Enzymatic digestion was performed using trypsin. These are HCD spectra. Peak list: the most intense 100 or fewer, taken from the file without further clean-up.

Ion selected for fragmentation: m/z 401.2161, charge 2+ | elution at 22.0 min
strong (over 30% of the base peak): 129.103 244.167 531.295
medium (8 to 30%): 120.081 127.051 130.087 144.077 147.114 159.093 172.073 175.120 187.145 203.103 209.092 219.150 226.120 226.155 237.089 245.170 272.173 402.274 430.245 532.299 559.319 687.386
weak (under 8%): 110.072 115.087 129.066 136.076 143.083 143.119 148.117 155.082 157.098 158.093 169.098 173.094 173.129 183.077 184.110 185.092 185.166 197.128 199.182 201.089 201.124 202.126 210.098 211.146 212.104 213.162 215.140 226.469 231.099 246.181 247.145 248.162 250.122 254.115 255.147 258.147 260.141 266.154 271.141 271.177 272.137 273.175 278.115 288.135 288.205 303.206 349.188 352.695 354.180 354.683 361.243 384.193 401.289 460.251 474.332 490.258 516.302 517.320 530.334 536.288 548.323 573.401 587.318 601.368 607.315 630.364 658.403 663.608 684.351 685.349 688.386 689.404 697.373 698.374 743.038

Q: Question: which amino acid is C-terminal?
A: K = lysine.

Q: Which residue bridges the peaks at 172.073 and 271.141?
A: The interval measures 99.068 and matches valine (V), residue mass 99.068.

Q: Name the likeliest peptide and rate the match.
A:
* NGVTWPK (near certain, 99%)

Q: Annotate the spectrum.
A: y1-H2O (129.103); y1-NH3 (130.087); a2 (144.077); y1 (147.114); y1 13C (148.117); immonium W (159.093); b2 (172.073); y2-H2O (226.155); y2 (244.167); y2 13C (245.170); b3-NH3 (254.115); internal GVT (258.147); y4^2+ (266.154); b3 (271.141); b4-H2O (354.180); y3 (430.245); y4 (531.295); y4 13C (532.299); y5 (630.364); y6 (687.386); y6 13C (688.386)

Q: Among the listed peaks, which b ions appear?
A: b2 and b3.